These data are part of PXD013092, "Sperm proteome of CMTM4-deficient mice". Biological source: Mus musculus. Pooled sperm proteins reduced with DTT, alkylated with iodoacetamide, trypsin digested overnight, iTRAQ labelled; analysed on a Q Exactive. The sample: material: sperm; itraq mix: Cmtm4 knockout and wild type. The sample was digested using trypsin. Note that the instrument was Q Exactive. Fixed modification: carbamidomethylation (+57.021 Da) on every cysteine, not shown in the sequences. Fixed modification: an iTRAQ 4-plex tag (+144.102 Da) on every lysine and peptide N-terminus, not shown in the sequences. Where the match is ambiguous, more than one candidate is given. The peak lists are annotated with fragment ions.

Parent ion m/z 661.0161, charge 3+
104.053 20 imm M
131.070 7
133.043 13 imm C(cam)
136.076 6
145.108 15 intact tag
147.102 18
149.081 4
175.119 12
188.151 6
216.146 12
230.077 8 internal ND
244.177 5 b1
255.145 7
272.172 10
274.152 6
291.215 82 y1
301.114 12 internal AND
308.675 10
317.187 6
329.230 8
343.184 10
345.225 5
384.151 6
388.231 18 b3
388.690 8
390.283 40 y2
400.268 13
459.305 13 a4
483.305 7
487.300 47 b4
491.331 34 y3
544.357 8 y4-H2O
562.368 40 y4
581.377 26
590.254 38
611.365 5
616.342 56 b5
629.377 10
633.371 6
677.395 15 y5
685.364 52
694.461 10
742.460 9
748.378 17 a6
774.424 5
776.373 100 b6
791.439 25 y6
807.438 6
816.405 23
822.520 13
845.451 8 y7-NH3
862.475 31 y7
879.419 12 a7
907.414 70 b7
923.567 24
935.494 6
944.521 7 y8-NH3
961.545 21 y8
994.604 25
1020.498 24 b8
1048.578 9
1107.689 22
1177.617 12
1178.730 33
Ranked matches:
* VSGVECMIVANDATVK (99%)
Molecular formula: C78[13C]6H145N21[15N]2O27S2 | Calculated monoisotopic mass: 1980.0264 Da | Precursor mass error: +0.1 ppm | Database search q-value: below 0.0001 | Organism: Mus musculus | Observed mass: 1980.026 Da